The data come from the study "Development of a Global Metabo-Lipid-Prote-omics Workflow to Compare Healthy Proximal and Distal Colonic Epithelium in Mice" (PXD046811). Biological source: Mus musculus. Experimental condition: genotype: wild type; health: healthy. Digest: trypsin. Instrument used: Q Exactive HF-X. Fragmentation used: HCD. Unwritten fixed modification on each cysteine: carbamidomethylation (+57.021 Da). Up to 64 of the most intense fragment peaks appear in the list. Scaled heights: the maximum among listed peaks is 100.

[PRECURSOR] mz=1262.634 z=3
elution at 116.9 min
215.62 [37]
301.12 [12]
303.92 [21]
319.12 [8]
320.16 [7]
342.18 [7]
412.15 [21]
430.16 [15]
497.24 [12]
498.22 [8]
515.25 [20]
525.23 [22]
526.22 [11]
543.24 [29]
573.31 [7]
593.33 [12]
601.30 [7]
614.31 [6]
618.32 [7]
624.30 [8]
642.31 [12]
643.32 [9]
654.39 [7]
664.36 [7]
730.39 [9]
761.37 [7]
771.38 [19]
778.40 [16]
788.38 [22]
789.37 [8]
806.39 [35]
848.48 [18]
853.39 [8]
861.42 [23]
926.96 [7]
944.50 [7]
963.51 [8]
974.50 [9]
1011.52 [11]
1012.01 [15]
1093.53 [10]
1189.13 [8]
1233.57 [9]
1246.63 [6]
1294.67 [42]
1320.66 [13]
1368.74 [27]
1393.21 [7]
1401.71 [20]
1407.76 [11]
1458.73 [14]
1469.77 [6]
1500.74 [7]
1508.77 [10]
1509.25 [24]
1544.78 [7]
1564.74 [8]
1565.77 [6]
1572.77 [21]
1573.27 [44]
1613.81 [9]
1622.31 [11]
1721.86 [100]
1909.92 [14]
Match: EGDQIVGATIYFDNLQSGEVTQLLNTMGHHTVGLK
Conf.: strong, 90%
Close rivals: none in contention
Intensity explained: 35%; Cleavages seen: 10 of 34; Protein: AHNAK nucleoprotein (Ahnak, E9Q616); Protein's organism: Mus musculus; Neutral mass: 3784.880 Da
Fragment matches:
301.12 int(GDQ)
412.15 b4-H2O+
430.16 b4+
515.25 a5+
525.23 b5-H2O+
526.22 b5-NH3+
543.24 b5+
614.31 a6+
624.30 b6-H2O+
642.31 b6+
654.39 y6+
848.48 y8+
853.39 b9-H2O+
1011.52 y19++
1189.13 y22++
1246.63 y23++
1393.21 y25-NH3++
1401.71 y25++
1508.77 y27++
1572.77 y29++
1573.27 y29++ iso1
1613.81 y30-NH3++
1622.31 y30++